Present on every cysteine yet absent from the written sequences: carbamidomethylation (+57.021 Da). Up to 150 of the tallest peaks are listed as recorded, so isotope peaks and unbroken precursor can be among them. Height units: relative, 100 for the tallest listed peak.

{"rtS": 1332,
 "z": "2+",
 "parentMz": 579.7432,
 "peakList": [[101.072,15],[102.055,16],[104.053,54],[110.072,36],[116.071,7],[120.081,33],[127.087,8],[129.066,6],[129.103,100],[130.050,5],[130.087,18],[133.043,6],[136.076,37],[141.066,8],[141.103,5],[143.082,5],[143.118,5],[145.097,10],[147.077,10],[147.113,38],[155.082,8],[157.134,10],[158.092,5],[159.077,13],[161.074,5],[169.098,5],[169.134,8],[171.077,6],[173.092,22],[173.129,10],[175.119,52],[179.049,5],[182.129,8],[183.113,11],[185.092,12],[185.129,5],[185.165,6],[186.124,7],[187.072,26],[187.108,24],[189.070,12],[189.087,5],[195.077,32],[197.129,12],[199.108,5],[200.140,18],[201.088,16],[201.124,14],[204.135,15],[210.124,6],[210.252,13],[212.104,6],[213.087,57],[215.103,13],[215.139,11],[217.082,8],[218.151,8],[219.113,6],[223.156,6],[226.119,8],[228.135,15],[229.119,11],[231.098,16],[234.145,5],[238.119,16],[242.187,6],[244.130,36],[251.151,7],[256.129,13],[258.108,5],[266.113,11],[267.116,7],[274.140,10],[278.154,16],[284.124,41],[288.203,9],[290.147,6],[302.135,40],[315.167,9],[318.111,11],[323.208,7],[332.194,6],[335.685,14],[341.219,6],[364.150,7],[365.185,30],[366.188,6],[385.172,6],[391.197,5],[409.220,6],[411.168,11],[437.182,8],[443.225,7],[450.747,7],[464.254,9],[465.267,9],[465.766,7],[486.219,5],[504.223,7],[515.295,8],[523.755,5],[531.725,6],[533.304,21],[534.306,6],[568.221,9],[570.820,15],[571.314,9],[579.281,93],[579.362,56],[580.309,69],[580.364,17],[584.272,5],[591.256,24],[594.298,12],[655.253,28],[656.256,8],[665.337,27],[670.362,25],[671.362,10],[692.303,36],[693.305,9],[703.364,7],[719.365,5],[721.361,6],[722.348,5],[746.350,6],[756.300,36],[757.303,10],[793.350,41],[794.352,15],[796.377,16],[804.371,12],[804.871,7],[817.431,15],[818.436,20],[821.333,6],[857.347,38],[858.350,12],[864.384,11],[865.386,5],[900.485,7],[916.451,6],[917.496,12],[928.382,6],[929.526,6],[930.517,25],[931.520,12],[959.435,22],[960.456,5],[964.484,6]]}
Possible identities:
#1 (ac)-STATTSMM(ox)DR	fairly high, 90%
#2 (ac)-STATTSM(ox)MDR	very low, 10%
The site of the modification is ambiguous.
Modified residues: acetylation on the N-terminus and oxidation on M8 | Calculated monoisotopic mass: 1157.4693 Da | Share of listed intensity explained: 27% | Bonds covered: 9 of 9 | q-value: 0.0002 | From protein: Tropomyosin-2-like (LOC116295717, A0A6P8I3W1) | Position in protein: 2-11 | Observed mass: 1157.472 Da | Residues the ladder does not order: none
Peak assignments (first sequence): 102.055 [a1+]; 104.053 [M immonium]; 130.050 [b1+]; 158.092 [y1-NH3+]; 175.119 [y1+]; 213.087 [b2-H2O+]; 231.098 [b2+]; 274.140 [a3+]; 284.124 [b3-H2O+]; 290.147 [y2+]; 302.135 [b3+]; 385.172 [b4-H2O+]; 437.182 [y3+]; 486.219 [b5-H2O+]; 504.223 [b5+]; 568.221 [y4+]; 591.256 [b6+]; 655.253 [y5+]; 656.256 [y5+ 13C]; 692.303 [y6-CH4SO+]; 693.305 [y6-CH4SO+ 13C]; 756.300 [y6+]; 757.303 [y6+ 13C]; 793.350 [y7-CH4SO+]; 794.352 [y7-CH4SO+ 13C]; 857.347 [y7+]; 858.350 [y7+ 13C]; 864.384 [y8-CH4SO+]; 865.386 [y8-CH4SO+ 13C]; 928.382 [y8+]

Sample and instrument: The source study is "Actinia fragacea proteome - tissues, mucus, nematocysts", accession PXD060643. The sample originates from Actinia fragacea. Experimental condition: extract: SDT buffer protein extract, trypsin digest. Enzymatic digestion was performed using trypsin. Instrument = Q Exactive HF; fragmentation = HCD.